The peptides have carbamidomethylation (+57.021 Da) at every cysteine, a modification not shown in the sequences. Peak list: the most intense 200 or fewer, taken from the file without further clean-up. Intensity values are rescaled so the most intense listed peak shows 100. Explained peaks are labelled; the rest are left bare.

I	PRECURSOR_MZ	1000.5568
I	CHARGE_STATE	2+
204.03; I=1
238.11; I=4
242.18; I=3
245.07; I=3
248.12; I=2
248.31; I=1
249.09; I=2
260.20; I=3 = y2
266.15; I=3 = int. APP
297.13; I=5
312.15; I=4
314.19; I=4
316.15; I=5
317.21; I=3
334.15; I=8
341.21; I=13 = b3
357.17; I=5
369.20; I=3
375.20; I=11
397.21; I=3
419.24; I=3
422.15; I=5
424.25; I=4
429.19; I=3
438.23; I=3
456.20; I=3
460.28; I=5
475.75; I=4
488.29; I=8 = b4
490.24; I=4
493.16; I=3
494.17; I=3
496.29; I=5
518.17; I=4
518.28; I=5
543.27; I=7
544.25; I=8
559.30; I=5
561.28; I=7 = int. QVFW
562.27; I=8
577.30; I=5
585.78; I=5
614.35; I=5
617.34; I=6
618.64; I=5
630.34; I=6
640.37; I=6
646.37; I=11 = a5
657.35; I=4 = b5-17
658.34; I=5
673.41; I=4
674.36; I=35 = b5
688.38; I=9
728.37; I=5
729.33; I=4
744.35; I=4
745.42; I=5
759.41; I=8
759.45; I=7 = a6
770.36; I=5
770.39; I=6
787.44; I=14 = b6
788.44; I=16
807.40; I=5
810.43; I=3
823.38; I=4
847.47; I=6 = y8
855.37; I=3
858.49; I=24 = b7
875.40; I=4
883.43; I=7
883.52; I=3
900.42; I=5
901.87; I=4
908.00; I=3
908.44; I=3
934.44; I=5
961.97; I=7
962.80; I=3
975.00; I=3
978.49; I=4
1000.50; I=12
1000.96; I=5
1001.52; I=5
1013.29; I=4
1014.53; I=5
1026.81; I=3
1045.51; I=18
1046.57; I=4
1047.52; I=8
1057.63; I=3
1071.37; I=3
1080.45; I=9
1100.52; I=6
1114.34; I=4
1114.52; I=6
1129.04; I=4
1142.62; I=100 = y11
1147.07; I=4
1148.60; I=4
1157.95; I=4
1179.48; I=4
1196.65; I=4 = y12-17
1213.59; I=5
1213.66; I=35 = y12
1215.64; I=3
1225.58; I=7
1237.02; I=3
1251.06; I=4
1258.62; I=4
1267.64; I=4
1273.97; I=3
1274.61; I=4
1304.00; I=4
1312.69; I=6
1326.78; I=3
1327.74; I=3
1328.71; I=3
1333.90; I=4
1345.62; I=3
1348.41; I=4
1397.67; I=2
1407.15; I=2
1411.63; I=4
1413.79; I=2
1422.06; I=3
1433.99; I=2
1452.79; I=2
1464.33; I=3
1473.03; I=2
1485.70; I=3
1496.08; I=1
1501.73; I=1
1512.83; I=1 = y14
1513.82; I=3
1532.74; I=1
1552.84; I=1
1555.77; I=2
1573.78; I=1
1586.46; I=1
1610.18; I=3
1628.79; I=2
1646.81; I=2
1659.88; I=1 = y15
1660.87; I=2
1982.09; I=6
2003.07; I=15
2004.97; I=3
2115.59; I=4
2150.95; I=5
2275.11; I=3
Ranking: {"IQVFWIAPPTGTGCVILK": 0.90}
Modifications: only the fixed ones
Formula: C95H150N22O23S
Share of listed intensity explained: 32%
Bonds covered: 7 of 17
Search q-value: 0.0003
Observed mass: 1999.099 Da

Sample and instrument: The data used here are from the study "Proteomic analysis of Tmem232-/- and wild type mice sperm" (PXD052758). The sample comes from Mus musculus. Conditions of this sample: material: sperm from caudal epididymis; time: 8 weeks old; multiplexed genotypes: Tmem232 knockout and wild type. Peptides were generated by digestion with trypsin. Data were collected on timsTOF Pro. Multiply charged fragments may be listed at their singly charged m/z, since the data were charge-deconvoluted.